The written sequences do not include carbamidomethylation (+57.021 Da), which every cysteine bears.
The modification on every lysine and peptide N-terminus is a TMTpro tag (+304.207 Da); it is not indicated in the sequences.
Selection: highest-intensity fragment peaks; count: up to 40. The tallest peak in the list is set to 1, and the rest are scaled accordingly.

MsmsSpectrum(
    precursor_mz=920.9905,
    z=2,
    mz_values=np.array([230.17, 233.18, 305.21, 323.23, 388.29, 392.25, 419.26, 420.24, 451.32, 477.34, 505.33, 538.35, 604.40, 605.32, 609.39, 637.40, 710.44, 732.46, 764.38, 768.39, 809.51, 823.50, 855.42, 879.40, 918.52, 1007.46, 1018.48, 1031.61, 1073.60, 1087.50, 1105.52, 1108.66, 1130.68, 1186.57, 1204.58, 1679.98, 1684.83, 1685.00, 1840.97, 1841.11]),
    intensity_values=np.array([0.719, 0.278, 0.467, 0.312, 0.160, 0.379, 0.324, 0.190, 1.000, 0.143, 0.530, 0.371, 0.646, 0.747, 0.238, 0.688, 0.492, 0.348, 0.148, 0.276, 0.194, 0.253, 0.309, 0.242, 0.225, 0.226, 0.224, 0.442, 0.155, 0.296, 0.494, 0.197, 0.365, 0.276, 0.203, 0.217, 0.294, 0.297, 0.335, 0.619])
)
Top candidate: NADYSYSVWK (prob. 99%)
PTMs: only the fixed ones
Intensity explained: 42%
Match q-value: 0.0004
Protein match: Complement C5 (C5, P01031)
Protein positions: 1061-1070
Protein's organism: Homo sapiens
Neutral mass: 1839.966 Da
Residues whose order the peaks leave open: A2-D3
Peaks accounted for:
305.21,cleaved tag
419.26,b1
451.32,y1
605.32,b3
637.40,y2
768.39,b4
823.50,y4
855.42,b5
1018.48,b6
1073.60,y6
1087.50,b7-H2O
1105.52,b7
1186.57,b8-H2O
1204.58,b8
1840.97,prec

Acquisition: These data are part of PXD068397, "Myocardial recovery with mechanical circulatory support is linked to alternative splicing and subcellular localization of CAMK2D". Organism: Homo sapiens. The peptides result from digestion with trypsin. Mass spectrometer: Q Exactive HF-X. The peak lists were processed by MaxQuant, which moves fragments of known charge to their 1+ m/z.